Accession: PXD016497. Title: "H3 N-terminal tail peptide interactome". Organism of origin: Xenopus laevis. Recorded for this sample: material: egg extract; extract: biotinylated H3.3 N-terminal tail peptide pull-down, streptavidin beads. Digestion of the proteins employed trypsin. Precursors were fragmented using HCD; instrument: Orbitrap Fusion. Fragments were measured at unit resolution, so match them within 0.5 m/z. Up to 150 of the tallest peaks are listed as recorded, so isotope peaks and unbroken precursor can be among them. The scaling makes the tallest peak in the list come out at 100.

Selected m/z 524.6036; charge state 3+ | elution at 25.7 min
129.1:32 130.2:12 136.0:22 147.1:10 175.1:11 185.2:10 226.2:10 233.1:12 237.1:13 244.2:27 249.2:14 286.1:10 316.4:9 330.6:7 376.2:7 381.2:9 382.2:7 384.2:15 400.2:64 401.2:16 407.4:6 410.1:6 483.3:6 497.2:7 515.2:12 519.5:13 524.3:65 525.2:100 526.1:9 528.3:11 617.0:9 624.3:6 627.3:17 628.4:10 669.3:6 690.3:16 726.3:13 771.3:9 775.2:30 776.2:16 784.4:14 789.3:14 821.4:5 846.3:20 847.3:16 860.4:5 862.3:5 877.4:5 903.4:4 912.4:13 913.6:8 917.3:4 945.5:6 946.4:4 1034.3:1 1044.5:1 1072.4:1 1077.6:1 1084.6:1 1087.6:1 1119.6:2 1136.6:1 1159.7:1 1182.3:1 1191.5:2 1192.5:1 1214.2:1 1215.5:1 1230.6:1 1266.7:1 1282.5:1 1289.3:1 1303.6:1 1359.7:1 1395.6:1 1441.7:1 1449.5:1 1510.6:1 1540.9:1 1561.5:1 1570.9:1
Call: RENPYDAVVFHPK, probability 0.99
Modifications: none; Formula: C72H106N20O20; Calculated mass: 1570.7892 Da; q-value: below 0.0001
Fragment assignments: 400.2 [b3], 129.1 [a1 or y1-H2O], 775.2 [b6], 244.2 [y2], 136.0 [imm. Y], 846.3 [b7], 627.3 [y5], 401.2 [b3+i], 776.2 [b6+i], 249.2 [b4²⁺], 726.3 [y6], 912.4 [y8], 528.3 [y4], 147.1 [y1], 286.1 [b2], 226.2 [y2-H2O], 381.2 [y3], 913.6 [y8+i], 330.6 [b5²⁺], 497.2 [b4], 945.5 [b8], 917.3 [a8], 946.4 [b8+i], 1191.5 [b10], 1044.5 [b9], 1192.5 [b10+i]